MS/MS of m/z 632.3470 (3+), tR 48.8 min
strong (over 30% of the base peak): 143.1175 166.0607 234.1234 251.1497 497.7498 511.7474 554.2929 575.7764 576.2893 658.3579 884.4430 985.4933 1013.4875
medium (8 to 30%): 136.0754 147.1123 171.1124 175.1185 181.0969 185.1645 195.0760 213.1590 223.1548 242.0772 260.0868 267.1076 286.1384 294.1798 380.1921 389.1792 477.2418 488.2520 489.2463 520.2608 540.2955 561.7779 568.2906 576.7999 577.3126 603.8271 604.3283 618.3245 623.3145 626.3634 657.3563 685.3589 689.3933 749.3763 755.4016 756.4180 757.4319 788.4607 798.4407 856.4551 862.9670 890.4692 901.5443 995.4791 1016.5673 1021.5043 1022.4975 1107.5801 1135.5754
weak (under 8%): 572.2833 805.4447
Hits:
1) (cam)-LDKSQIHDIVLVGGSTR [80%]
2) another sequence or form [20%]
Observed mass: 1894.019 Da
Peak identities:
175.1185 → y1+
477.2418 → y5+
689.3933 → y7+
788.4607 → y8+
901.5443 → y9+
1016.5673 → y10+
577.3126 → y11++
805.4447 → y15++
862.9670 → y16++
171.1124 → b1+
286.1384 → b2+
497.7498 → b8++
1107.5801 → b9+
554.2929 → b9++
603.8271 → b10++
143.1175 → a1+
604.3283 → b10++ M+1

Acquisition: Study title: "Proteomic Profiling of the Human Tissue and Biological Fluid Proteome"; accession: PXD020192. Biological source: Homo sapiens. Recorded for this sample: material: medulla oblongata; clinical group: normal. Protease: trypsin. How were the spectra acquired? On Q Exactive HF, using HCD.